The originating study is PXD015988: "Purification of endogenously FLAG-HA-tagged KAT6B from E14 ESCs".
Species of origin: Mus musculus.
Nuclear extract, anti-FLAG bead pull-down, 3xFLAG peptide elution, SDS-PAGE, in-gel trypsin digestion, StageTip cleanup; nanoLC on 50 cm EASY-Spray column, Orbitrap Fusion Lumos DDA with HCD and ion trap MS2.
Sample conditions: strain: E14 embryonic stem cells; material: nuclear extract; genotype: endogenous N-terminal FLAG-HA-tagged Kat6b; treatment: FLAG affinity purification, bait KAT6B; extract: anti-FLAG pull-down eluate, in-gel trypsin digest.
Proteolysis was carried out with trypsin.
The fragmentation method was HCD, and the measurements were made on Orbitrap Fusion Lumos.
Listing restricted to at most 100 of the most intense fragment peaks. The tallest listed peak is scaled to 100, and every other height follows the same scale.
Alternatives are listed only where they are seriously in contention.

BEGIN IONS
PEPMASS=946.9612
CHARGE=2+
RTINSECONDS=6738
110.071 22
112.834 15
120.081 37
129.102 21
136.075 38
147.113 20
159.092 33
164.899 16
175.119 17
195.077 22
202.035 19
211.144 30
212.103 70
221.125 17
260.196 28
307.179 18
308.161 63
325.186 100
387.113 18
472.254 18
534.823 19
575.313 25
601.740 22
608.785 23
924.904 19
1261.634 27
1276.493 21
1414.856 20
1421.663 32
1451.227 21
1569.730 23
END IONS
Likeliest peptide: NPLFC[Carbamidomethyl]GAENTTLWELK [0.90]
PTMs: carbamidomethylation on C5
Chemical formula: C85H129N21O26S
Theoretical neutral mass: 1891.9138 Da
Precursor mass error: -3.2 ppm
Explained intensity: 62%
Backbone bonds with an ion: 7 of 15
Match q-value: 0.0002
Species: Mus musculus
Stretches of unproven order: N1-P2, G6-L12, W13-E14
Fragment matches:
mz,ion
120.081,F immonium
129.102,y(1)-H2O
147.113,y(1)
159.092,W immonium
195.077,b(2)-NH3
211.144,PL internal
212.103,b(2)
260.196,y(2)
307.179,b(3)-H2O
308.161,b(3)-NH3
325.186,b(3)
472.254,b(4)
575.313,y(4)
1261.634,y(11)
1421.663,y(12)